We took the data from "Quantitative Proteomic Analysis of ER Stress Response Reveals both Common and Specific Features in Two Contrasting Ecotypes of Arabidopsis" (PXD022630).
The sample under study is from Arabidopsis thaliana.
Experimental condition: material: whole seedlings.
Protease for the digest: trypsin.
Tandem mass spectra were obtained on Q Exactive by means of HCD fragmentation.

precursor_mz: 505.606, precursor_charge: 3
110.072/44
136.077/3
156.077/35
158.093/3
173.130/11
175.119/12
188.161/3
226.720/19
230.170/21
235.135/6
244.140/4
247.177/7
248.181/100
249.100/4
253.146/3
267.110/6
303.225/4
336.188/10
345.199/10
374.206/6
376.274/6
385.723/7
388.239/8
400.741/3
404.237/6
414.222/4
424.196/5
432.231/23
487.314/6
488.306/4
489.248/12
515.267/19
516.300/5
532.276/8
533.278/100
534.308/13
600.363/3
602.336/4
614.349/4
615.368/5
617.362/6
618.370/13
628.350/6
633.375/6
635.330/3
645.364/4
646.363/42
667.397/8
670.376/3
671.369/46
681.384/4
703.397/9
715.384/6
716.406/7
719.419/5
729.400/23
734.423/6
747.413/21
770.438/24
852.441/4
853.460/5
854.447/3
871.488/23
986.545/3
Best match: [+229.1629]-EIAGDAPSAPTTR (0.75)
Assigned peaks: 175.119 -> y1 | 729.400 -> y7 | 600.363 -> b4 | 715.384 -> b5 | 158.093 -> y1-NH3 | 614.349 -> y6-H2O | 230.170 -> tag ion